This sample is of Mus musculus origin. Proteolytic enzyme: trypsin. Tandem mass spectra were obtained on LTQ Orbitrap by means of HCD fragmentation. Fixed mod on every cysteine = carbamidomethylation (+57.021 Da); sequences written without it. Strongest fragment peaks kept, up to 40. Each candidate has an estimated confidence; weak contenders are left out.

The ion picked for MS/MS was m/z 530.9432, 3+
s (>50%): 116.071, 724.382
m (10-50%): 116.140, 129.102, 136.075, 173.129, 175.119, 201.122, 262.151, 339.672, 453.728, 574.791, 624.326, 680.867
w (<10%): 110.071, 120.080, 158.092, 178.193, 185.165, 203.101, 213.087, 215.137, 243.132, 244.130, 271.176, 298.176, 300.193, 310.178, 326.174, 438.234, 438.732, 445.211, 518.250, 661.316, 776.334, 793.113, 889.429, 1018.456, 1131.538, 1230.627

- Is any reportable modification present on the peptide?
  Yes, the peptide bears dimethylation on the N-terminus.

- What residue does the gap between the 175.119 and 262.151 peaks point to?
  Delta = 87.032; match: serine (S) (residue mass 87.032).

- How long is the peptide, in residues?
  13 amino acid residues.

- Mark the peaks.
  116.071 a1, 158.092 y1-NH3, 173.129 internal-SI-CO, 175.119 y1, 201.122 internal-SI, 203.101 a2, 213.087 b2-H2O, 215.137 internal-LE-CO, 243.132 internal-LE, 262.151 y2, 300.193 internal-SIV, 326.174 b3-H2O, 339.672 y5++, 445.211 y7-NH3++, 453.728 y7++, 518.250 y8++, 574.791 y9++, 624.326 y10++, 661.316 y5-NH3, 680.867 y11++, 724.382 y12++, 776.334 y6-NH3, 889.429 y7-NH3, 1018.456 y8-NH3, 1131.538 y9-NH3, 1230.627 y10-NH3

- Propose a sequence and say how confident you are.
  1. [+28.0313]-DSIVLELDREMSR, fairly high

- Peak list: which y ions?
  y1, y2, y5, y7, y8, y9, y10, y11 and y12.

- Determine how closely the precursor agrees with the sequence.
  With a calculated m/z of 530.9434, the error comes to -0.3 ppm.